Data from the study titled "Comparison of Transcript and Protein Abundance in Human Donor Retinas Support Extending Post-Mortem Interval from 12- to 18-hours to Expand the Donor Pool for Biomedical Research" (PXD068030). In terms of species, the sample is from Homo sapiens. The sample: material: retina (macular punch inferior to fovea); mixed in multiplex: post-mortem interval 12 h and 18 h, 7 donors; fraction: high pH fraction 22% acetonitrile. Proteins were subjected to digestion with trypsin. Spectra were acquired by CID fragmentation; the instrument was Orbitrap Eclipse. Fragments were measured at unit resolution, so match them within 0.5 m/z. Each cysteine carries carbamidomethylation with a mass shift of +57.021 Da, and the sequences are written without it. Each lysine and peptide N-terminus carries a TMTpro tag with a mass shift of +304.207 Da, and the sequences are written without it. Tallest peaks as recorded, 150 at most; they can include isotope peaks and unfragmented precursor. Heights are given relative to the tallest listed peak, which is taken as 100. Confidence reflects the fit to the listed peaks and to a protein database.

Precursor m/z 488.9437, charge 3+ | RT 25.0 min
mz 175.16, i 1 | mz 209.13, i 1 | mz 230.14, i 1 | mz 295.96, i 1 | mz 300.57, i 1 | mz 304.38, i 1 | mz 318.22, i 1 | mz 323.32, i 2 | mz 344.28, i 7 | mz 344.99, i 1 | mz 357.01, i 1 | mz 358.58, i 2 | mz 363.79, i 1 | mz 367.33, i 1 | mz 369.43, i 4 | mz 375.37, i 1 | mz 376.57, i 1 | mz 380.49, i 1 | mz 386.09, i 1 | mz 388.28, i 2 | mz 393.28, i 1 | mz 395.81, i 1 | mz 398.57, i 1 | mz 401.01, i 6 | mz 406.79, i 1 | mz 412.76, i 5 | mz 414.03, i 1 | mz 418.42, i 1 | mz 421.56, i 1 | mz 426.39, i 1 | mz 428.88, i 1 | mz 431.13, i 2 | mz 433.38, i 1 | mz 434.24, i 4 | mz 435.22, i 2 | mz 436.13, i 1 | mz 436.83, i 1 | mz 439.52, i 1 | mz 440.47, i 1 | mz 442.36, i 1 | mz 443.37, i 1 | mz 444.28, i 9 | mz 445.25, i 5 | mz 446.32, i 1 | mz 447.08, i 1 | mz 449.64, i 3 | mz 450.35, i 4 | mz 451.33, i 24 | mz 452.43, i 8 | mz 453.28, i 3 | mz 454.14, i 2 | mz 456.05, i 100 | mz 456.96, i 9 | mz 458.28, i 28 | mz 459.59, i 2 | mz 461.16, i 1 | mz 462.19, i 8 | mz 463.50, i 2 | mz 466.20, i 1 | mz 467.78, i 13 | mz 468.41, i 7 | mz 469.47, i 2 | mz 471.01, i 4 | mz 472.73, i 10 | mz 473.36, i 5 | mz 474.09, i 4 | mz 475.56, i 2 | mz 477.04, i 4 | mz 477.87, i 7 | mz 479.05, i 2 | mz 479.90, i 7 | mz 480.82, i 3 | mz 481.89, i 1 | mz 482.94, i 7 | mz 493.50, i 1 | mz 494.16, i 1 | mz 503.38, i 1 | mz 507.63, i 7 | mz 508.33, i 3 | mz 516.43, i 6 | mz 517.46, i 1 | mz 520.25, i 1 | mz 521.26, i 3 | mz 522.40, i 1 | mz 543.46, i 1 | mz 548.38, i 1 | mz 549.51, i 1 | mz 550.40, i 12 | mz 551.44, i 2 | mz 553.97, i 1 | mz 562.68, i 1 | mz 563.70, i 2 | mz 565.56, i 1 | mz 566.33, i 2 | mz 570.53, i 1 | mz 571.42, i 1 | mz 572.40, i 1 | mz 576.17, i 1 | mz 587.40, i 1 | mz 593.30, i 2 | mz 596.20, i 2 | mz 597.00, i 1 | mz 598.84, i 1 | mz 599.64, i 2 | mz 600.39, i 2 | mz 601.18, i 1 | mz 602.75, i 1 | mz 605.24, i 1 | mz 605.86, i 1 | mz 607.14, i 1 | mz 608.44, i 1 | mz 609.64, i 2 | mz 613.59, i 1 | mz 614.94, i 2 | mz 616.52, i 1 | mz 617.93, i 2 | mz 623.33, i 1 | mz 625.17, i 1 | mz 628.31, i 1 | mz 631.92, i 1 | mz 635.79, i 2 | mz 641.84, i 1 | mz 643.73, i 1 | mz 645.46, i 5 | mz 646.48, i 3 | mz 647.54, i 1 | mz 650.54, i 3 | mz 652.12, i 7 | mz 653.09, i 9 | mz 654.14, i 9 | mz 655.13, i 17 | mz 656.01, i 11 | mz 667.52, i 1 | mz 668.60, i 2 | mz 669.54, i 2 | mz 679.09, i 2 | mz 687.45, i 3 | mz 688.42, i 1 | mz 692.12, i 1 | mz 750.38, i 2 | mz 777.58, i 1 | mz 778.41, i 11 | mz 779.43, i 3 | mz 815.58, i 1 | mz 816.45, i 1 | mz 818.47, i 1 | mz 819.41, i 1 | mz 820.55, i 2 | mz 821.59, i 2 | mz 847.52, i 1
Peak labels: 458.28 b5++, 451.33 y1, 550.40 y2, 778.41 b4, 472.73 y5++, 452.43 y1 13C, 516.43 y6++, 434.24 b1, 779.43 b4 13C, 687.45 y3, 521.26 b2, 551.44 y2 13C, 688.42 y3 13C, 522.40 b2 13C
Likeliest peptide: ESPCHVK 95%
Calculated monoisotopic mass: 1463.8052 Da | Error: +2.8 ppm | Share of listed intensity explained: 21% | Cleavages seen: 5 of 6 | Source protein: Probable E3 ubiquitin-protein ligase HERC3 (HERC3, Q15034) | Species: Homo sapiens | Precursor neutral mass: 1463.809 Da | Order not shown by the fragments: P3-C4